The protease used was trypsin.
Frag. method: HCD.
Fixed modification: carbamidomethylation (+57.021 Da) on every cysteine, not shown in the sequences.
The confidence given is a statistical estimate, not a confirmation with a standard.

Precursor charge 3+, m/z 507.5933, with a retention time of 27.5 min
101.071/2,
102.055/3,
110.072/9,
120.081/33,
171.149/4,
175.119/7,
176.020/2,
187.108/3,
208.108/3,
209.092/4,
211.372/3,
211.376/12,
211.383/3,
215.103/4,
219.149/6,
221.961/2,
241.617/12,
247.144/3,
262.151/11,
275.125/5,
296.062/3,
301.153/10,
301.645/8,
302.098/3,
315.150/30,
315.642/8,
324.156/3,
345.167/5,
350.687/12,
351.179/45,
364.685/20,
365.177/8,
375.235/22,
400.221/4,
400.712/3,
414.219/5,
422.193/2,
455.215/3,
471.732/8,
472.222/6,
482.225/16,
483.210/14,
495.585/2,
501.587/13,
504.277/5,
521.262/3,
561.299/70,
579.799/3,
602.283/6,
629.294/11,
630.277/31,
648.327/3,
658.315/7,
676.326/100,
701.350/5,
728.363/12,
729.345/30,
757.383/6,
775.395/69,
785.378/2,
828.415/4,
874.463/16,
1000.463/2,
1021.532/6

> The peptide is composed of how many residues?
13 amino acid residues.

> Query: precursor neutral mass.
Evaluating 3 × (m/z − 1.00728) gives 1519.758 Da.

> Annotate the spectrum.
ion	m/z
y1 +R	175.119
y2 +S	262.151
y3 +L	375.235
y4 +E	504.277
y5 +G	561.299
y6 +D	676.326
y7 +V	775.395
y8 +V	874.463
y9 +F	1021.532
y10²⁺ +H	579.799
y11²⁺ +H	648.327
b5²⁺	324.156
y6-H2O	658.315
y7-H2O	757.383
b2-H2O	208.108
b2-NH3	209.092
b3-H2O	345.167
b4-H2O	482.225
b4-NH3	483.210
b4-H2O²⁺	241.617
b5-H2O	629.294
b5-NH3	630.277
b5-H2O²⁺	315.150
b5-NH3²⁺	315.642
b6-H2O	728.363
b6-NH3	729.345
b6-H2O²⁺	364.685
b6-NH3²⁺	365.177
b7-NH3	828.415
b7-H2O²⁺	414.219
b8-H2O²⁺	471.732
b8-NH3²⁺	472.222
b9-NH3	1000.463
a1	101.071
p-H2O³⁺	501.587
internal-VD-CO	187.108
internal-VD	215.103
internal-FV-CO	219.149
internal-FV	247.144
internal-HH	275.125
internal-DGE	302.098
internal-HHF	422.193
internal-HHFV	521.262
imm. E	102.055
imm. H	110.072
imm. F	120.081

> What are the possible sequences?
QPHHFVVDGELSR
Match probability: 99%
Runners-up: none close

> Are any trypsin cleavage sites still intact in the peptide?
No site was missed.

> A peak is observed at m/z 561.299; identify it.
Peak m/z 561.299 -> y5: the last 5 residues (GELSR), charge 1+.

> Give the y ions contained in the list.
y1, y2, y3, y4, y5, y6, y7, y8, y9, y10 and y11.